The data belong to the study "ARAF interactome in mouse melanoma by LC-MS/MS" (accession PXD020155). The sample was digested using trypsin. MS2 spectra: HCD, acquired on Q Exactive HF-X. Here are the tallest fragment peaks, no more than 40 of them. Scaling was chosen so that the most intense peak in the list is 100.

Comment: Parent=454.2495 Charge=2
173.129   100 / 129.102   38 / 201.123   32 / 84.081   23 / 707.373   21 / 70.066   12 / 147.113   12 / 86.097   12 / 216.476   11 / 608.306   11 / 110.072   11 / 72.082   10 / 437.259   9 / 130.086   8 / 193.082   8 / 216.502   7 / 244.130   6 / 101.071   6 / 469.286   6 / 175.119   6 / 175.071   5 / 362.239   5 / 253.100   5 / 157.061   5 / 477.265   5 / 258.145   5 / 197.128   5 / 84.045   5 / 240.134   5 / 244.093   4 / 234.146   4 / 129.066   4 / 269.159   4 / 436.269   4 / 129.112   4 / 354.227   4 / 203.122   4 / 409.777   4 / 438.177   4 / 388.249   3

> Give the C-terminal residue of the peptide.
K, that is, lysine.

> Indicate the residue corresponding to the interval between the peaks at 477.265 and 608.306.
Measured gap 131.041 versus residue mass 131.040: a match to methionine (M).

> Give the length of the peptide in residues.
Number of residues: 8.

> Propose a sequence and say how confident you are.
TVVMDKSK
Match probability: 0.99

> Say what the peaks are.
147.113 y1+; 234.146 y2+; 362.239 y3+; 477.265 y4+; 608.306 y5+; 707.373 y6+; 201.123 b2+; 129.102 y1-H2O+; 130.086 y1-NH3+; 173.129 a2+; 244.130 internal DK; 72.082 immonium V; 84.081 immonium K-NH3

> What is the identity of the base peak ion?
That peak, m/z 173.129, is a2+: the first 2 residues (TV), charge 1+, minus CO.

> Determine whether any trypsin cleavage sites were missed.
1 in total, after K6.